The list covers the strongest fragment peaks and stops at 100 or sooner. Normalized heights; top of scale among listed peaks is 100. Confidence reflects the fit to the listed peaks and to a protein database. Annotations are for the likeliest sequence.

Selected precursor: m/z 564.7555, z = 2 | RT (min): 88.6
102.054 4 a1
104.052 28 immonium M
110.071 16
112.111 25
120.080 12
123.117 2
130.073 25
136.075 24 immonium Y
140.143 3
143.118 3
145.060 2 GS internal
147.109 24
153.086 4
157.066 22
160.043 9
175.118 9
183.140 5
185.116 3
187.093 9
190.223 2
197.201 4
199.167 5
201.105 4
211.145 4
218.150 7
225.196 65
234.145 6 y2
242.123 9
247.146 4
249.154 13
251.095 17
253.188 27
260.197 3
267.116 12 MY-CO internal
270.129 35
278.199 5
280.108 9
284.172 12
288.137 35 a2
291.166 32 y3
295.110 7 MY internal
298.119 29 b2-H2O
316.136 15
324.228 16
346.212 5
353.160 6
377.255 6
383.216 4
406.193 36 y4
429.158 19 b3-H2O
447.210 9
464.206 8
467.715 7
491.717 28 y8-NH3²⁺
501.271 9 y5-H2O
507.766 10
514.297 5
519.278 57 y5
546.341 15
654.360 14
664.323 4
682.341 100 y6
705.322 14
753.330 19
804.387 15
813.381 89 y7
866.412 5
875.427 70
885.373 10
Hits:
  EWMYLDGSK [99%]
Molecular formula: C51H73N11O16S
Mass error: +0.6 ppm
Bond coverage: 6 of 8
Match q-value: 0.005
Residues the ladder does not order: E1-W2, S8-K9

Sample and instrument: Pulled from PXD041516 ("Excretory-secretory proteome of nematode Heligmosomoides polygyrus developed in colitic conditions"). Biological source: Heligmosomoides polygyrus bakeri. Conditions of this sample: material: excretory-secretory products; time: L4 stage (6 days post infection). Protein cleavage by trypsin. The instrument in this experiment was LTQ Orbitrap Elite.